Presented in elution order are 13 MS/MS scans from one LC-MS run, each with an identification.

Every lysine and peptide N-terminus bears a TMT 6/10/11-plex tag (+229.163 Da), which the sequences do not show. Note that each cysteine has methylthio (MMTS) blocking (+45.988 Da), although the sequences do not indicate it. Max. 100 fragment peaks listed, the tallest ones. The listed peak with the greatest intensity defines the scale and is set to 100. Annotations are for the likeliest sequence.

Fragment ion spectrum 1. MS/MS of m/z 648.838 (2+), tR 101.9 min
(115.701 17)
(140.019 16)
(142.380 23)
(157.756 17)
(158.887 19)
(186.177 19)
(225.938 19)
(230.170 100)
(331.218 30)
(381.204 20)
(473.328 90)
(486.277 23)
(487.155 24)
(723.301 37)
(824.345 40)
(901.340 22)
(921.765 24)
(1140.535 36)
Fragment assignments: {"473.328": "y2 +PK", "331.218": "b1 +T", "723.301": "b5", "824.345": "b6 +T", "230.170": "tag ion"}
Potential peptides:
1) TGCGETPK | fairly high
Chemical formula: C48[13C]8H95N11[15N]2O17S2
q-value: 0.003
Source protein: Sarcalumenin (SRL, P13666)
Protein positions: 459-466

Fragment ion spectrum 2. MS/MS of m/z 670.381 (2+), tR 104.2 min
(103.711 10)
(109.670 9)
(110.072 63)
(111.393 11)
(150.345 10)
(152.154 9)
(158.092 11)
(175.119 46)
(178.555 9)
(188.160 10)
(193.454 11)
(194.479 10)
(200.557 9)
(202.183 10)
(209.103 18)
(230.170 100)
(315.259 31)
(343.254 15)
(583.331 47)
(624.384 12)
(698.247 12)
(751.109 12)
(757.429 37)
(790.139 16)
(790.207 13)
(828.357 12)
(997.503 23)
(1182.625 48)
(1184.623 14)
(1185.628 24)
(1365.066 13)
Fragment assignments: {"175.119": "y1 +R", "583.331": "y5", "997.503": "y9", "343.254": "b1 +I", "757.429": "b5", "158.092": "y1-17", "315.259": "a1", "209.103": "int AH", "110.072": "imm(H)", "230.170": "tag ion"}
Potential peptides:
1) IAEVDAHTVR | fairly high
Chemical formula: C55[13C]4H99N16[15N]O18
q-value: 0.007
Source protein: Cytochrome b-c1 complex subunit 1, mitochondrial (UQCRC1, A0A5F9DIE5)
Protein positions: 433-442

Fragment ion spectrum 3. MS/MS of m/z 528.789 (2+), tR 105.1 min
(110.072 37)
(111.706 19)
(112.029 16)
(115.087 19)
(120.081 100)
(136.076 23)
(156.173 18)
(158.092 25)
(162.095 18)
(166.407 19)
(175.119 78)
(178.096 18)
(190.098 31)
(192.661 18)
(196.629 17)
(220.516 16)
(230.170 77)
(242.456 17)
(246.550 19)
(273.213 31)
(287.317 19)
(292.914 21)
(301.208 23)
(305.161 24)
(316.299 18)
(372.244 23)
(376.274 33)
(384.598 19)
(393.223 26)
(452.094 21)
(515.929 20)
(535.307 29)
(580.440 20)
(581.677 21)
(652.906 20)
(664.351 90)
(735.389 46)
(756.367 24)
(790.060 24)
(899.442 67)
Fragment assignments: {"175.119": "y1 +R", "393.223": "y3 +AF", "756.367": "y6 +AYE", "301.208": "b1 +A", "372.244": "b2 +A", "535.307": "b3 +Y", "664.351": "b4 +E", "735.389": "b5 +A", "158.092": "y1-17", "305.161": "y2-17", "273.213": "a1", "120.081": "imm(F)", "136.076": "imm(Y)", "230.170": "tag ion"}
Potential peptides:
1) AAYEAFR | fairly high
Chemical formula: C46[13C]4H74N11[15N]O13
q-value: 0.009
Source protein: Succinate-semialdehyde dehydrogenase (ALDH5A1, G1SIY9)
Protein positions: 91-97

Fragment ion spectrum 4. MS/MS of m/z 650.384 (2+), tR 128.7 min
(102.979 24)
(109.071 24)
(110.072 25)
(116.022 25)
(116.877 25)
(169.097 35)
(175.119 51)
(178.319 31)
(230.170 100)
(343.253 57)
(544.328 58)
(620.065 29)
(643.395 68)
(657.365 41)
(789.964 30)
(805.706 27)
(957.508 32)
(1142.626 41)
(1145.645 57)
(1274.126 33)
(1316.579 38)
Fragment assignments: {"175.119": "y1 +R", "657.365": "y6", "957.508": "y9 +SNV", "343.253": "b1 +I", "544.328": "b3 +SN", "643.395": "b4 +V", "230.170": "tag ion"}
Potential peptides:
1) ISNVPAISNR | fairly high
Chemical formula: C53[13C]4H99N16[15N]O17
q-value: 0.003
Source protein: Proline and arginine rich end leucine rich repeat protein (PRELP, G1SXR1)
Protein positions: 301-310

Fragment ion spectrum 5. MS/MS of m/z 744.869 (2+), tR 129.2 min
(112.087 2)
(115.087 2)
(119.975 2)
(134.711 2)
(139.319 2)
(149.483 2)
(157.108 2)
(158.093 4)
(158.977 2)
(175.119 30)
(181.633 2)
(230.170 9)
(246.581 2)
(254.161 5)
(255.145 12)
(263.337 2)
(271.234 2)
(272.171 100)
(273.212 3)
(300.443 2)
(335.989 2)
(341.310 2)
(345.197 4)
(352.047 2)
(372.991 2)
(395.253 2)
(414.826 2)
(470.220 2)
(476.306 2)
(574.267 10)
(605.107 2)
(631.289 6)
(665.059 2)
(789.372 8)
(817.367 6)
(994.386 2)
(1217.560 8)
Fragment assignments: {"175.119": "y1 +R", "272.171": "y2 +P", "345.197": "b1 +D", "574.267": "b3 +ND", "631.289": "b4 +G", "817.367": "b5 +W", "1217.560": "b9", "157.108": "y1-18", "158.093": "y1-17", "254.161": "y2-18", "255.145": "y2-17", "789.372": "a5", "112.087": "imm(R-17)", "230.170": "tag ion"}
Potential peptides:
1) DNDGWLTADPR | high
Chemical formula: C61[13C]4H98N17[15N]O22
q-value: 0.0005
Source protein: Fibrinogen beta chain (FGB, G1T0W8)
Protein positions: 412-422

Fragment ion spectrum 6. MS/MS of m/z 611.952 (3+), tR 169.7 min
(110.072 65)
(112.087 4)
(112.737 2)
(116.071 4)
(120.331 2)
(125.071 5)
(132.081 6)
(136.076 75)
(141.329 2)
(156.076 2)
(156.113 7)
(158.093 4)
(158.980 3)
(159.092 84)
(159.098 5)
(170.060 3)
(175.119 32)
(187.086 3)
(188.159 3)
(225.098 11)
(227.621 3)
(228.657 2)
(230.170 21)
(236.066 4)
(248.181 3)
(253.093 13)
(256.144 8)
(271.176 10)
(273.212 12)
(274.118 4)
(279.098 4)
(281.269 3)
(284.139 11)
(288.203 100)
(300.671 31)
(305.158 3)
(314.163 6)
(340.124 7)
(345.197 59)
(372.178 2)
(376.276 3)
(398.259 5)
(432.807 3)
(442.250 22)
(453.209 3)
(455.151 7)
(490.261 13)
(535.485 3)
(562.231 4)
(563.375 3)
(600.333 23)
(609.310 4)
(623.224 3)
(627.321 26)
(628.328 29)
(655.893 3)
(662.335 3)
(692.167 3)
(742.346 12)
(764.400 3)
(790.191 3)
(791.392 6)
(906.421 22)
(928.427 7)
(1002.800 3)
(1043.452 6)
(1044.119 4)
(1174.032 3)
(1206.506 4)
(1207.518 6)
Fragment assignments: {"175.119": "y1 +R", "288.203": "y2 +L", "490.261": "y4 +SD", "627.321": "y5 +H", "314.163": "y5^2", "742.346": "y6 +D", "928.427": "y7 +W", "1043.452": "y8 +D", "1206.506": "y9 +Y", "345.197": "b1 +D", "442.250": "b2 +P", "628.328": "b3 +W", "791.392": "b4 +Y", "906.421": "b5 +D", "1207.518": "b7 +WD", "158.093": "y1-17", "271.176": "y2-17", "609.310": "y5-18", "305.158": "y5-18^2", "600.333": "a3", "225.098": "int HS", "253.093": "int DH", "256.144": "int PW-28", "279.098": "int YD", "284.139": "int PW", "340.124": "int DHS", "453.209": "int HSDL", "455.151": "int DHSD", "562.231": "int PWYD", "110.072": "imm(H)", "112.087": "imm(R-17)", "136.076": "imm(Y)", "159.092": "imm(W)", "230.170": "tag ion"}
Potential peptides:
1) DPWYDWDHSDLR | high
Chemical formula: C81[13C]4H113N20[15N]O25
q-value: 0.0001
Source protein: NADH:ubiquinone oxidoreductase subunit B8 (NDUFB8, A0A5F9DBP3)
Protein positions: 87-98

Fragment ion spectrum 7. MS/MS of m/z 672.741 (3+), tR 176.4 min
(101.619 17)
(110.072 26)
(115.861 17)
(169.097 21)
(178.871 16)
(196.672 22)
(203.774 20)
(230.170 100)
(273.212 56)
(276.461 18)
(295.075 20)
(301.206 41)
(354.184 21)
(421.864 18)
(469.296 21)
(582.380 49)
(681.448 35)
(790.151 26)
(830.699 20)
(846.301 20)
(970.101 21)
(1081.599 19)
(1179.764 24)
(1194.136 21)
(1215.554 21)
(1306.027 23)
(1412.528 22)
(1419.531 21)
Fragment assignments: {"301.206": "b1 +A", "469.296": "b3 +PA", "582.380": "b4 +L", "681.448": "b5 +V", "273.212": "a1", "230.170": "tag ion"}
Potential peptides:
1) APALVNAAVTYSKPR | fairly high
Chemical formula: C86[13C]8H156N22[15N]2O24
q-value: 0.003
Source protein: ATP synthase F(0) complex subunit g, mitochondrial (ATP5MG, U3KM71)
Protein positions: 12-26

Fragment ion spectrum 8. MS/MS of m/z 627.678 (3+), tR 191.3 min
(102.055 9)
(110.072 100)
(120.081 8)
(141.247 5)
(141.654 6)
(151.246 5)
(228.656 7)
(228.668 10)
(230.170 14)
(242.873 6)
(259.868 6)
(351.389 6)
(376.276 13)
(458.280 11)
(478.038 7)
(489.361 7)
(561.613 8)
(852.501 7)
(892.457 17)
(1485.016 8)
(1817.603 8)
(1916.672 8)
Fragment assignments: {"376.276": "y1 +K", "489.361": "y2 +L", "852.501": "y5 +SEF", "458.280": "b2 +DL", "892.457": "b6", "102.055": "imm(E)", "110.072": "imm(H)", "120.081": "imm(F)", "230.170": "tag ion"}
Potential peptides:
1) DLFSEAHSEFLK | fairly high
Chemical formula: C81[13C]8H135N17[15N]2O25
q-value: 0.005
Source protein: Protein disulfide-isomerase (PDIA3, B7NZF1)
Protein positions: 159-170

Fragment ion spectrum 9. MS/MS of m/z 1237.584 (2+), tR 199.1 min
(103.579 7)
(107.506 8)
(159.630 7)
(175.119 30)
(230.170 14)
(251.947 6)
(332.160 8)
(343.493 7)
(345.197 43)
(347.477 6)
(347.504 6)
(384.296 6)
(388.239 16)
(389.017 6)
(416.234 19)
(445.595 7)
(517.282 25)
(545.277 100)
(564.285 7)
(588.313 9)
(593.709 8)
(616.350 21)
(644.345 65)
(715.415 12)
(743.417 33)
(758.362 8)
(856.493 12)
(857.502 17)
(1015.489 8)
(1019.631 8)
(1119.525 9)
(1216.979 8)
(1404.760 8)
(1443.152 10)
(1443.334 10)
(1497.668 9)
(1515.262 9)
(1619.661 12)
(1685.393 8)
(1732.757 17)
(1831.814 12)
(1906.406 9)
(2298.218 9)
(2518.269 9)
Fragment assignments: {"175.119": "y1 +R", "345.197": "b1 +D", "416.234": "b2 +A", "545.277": "b3 +E", "644.345": "b4 +V", "743.417": "b5 +V", "856.493": "b6 +L", "588.313": "y5-17", "388.239": "a2", "517.282": "a3", "616.350": "a4", "715.415": "a5", "332.160": "int PYA", "230.170": "tag ion"}
Potential peptides:
1) DAEVVLCGGTESMSQSPYAVR | fairly high
Chemical formula: C100[13C]4H169N26[15N]O36S3
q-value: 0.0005
Source protein: Acetyl-CoA acyltransferase 2 (ACAA2, A0A5F9C1N1)
Protein positions: 110-130

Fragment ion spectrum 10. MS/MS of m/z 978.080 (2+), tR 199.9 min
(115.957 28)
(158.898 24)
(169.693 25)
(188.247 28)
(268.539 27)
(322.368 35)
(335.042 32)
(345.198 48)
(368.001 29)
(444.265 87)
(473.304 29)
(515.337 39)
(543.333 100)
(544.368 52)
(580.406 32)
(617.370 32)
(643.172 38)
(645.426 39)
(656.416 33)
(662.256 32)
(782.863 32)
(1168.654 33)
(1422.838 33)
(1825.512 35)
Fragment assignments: {"544.368": "y3 +PAK", "345.198": "b1 +D", "444.265": "b2 +V", "543.333": "b3 +V", "656.416": "b4 +L", "515.337": "a3"}
Potential peptides:
1) DVVLPSEIEVTPAK | fairly high
Chemical formula: C83[13C]8H153N17[15N]2O27
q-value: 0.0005
Source protein: Microtubule-associated protein (MAP4, A0A5F9CXY5)
Protein positions: 502-515

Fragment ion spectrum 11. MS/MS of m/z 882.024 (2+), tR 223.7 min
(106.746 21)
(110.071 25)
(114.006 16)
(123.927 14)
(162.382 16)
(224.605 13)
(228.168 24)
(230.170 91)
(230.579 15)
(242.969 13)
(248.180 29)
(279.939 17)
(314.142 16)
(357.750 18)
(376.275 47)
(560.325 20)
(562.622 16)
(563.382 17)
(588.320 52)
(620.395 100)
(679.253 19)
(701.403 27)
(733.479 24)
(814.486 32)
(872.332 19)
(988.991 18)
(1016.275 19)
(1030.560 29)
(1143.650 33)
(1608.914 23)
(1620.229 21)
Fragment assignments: {"376.275": "y1 +K", "620.395": "y3 +PF", "733.479": "y4 +L", "588.320": "b3 +TQE", "701.403": "b4 +I", "814.486": "b5 +L", "1030.560": "b7 +SE", "1143.650": "b8 +L", "560.325": "a3", "230.170": "tag ion"}
Potential peptides:
1) TQEILSELPFK | high
Chemical formula: C76[13C]8H137N15[15N]2O23
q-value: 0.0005
Source protein: Glutaredoxin-1 (GLRX, G1TAC4)
Protein positions: 29-39

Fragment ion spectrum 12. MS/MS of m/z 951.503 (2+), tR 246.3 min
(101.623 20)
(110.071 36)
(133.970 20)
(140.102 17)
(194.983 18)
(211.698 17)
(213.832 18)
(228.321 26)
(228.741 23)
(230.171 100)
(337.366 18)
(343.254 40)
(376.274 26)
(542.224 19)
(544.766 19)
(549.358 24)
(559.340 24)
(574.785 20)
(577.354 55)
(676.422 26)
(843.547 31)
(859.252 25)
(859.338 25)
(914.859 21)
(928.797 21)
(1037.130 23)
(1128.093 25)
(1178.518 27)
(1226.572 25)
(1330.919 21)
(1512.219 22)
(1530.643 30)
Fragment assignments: {"376.274": "y1 +K", "1226.572": "y9", "343.254": "b1 +L", "577.354": "b3 +FS", "676.422": "b4 +V", "559.340": "b3-18", "549.358": "a3", "230.171": "tag ion"}
Potential peptides:
1) LFSVPDFVGDACK | fairly high
Chemical formula: C81[13C]8H138N16[15N]2O23S2
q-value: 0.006
Source protein: Major vault protein (MVP, G1SVM1)
Protein positions: 561-573

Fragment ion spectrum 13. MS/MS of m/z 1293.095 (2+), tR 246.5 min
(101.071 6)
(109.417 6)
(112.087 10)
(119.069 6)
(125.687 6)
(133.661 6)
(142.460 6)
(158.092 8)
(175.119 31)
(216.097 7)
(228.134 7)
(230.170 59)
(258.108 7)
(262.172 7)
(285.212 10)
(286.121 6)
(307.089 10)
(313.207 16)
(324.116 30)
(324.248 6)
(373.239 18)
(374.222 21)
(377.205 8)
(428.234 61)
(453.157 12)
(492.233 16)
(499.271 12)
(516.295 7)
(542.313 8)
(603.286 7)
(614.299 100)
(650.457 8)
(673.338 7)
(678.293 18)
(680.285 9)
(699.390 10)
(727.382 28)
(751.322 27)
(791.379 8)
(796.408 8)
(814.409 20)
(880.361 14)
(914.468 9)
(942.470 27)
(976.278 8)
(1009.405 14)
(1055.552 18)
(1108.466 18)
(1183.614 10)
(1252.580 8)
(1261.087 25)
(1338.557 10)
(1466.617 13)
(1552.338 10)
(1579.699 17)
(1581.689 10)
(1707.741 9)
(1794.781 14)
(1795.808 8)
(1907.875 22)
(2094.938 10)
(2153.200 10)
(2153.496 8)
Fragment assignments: {"175.119": "y1 +R", "324.116": "y2 +C", "453.157": "y3 +E", "680.285": "y5 +VQ", "751.322": "y6 +A", "880.361": "y7 +E", "1009.405": "y8 +E", "1108.466": "y9 +V", "1338.557": "y11 +TE", "1466.617": "y12 +Q", "1579.699": "y13 +L", "1707.741": "y14 +Q", "1794.781": "y15 +S", "1907.875": "y16 +L", "377.205": "b1 +M(ox)", "492.233": "b2 +D", "678.293": "b4 +AD", "791.379": "b5 +L", "158.092": "y1-17", "307.089": "y2-17", "428.234": "b2-64", "499.271": "b3-64", "614.299": "b4-64", "727.382": "b5-64", "814.409": "b6-64", "942.470": "b7-64", "1055.552": "b8-64", "1183.614": "b9-64", "1261.087": "p-64^2", "101.071": "imm(Q)", "112.087": "imm(R-17)", "230.170": "tag ion"}
Potential peptides:
1) M(ox)DADLSQLQTEVEEAVQECR | high
Chemical formula: C101[13C]4H174N27[15N]O41S3
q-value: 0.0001
Source protein: Myosin-7 (MYH7, G1TW48)
Protein positions: 1730-1749

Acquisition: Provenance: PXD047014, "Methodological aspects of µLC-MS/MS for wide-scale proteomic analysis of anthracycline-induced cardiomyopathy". Sample source (organism): Oryctolagus cuniculus. The study tests whether microflow LC-MS/MS can replace nanoflow LC-MS/MS for deep TMT-based proteomics, applied to rabbit left ventricular myocardium from severe daunorubicin-induced cardiomyopathy. Three daunorubicin-treated and three saline control rabbits were TMT-labelled, pooled, and analysed after 1D or 2D (high-pH fractionation) separation. Conditions of this sample: strain: New Zealand White; material: left ventricular myocardium; tmt channels: daunorubicin-treated and saline control, 3 animals each. The digesting enzyme was trypsin. Instrument: Q Exactive (fragmentation by HCD).